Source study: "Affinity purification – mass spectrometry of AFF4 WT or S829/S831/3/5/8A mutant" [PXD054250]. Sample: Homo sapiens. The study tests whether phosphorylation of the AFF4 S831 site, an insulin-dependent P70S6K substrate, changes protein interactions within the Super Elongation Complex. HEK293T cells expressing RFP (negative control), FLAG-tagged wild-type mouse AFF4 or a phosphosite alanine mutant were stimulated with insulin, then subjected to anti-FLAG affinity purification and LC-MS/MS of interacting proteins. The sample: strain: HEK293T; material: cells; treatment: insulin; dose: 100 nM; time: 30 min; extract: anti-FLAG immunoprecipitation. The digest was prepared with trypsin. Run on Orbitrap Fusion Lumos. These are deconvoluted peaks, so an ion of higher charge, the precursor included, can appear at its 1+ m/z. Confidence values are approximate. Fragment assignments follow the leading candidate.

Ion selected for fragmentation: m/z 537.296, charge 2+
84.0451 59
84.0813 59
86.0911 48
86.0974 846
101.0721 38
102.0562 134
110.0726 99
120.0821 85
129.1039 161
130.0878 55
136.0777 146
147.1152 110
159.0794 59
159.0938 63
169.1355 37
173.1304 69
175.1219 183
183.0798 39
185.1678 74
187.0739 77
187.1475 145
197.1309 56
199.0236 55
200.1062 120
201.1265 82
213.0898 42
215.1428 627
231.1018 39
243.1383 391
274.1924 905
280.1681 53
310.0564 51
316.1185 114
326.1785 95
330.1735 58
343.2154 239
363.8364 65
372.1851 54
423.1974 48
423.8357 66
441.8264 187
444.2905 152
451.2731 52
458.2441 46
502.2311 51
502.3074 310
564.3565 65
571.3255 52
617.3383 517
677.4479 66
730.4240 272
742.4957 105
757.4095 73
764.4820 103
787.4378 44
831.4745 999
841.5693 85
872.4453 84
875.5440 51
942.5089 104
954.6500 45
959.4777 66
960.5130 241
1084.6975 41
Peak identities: 175.1219 (y(1)); 274.1924 (y(2)); 502.3074 (y(4)); 617.3383 (y(5)); 730.4240 (y(6)); 831.4745 (y(7)); 960.5130 (y(8)); 243.1383 (b(2)); 942.5089 (y(8)-H2O); 326.1785 (b(3)-H2O); 215.1428 (a(2)); 213.0898 (int. ET-H2O); 231.1018 (int. ET); 330.1735 (int. TLD); 84.0451 (immonium E-H2O); 86.0974 (immonium L/I); 102.0562 (immonium E)
Best match: LETLDLDVR [high]
PTMs: none
Monoisotopic mass: 1072.5764 Da
Matched intensity: 61%
Cleavages seen: 7 of 8
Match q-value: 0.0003
Organism: Homo sapiens
Precursor neutral mass: 1072.577 Da
Order taken from the database: L6-D7